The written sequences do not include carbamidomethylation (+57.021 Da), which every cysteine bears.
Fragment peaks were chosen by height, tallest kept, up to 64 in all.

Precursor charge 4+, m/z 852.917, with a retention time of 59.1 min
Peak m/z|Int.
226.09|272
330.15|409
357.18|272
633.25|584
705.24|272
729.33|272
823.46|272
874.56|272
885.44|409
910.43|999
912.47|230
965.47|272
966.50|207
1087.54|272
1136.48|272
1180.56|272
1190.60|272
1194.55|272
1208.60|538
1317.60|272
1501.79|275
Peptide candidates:
1. TNNWVNRPPTLMEQYNEINAISTACSSGLK 60%
2. other 40%
Precursor neutral mass: 3407.639 Da
Fragment annotation:
910.43  y9
1208.60  y12
729.33  b6
885.44  b7
1180.56  b10
1190.60  y12-H2O
965.47  b8-NH3
357.18  int. NEI

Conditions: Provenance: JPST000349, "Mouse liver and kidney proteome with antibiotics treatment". organism=Mus musculus. The study asks how dysbiosis (altered gut flora, for example after antibiotic treatment) changes protein levels in mouse liver and kidney, focusing on drug-metabolizing enzymes and transporters relevant to pharmacokinetics. Peptides were produced with trypsin as the protease. Measurements were performed with TripleTOF 5600 as the instrument.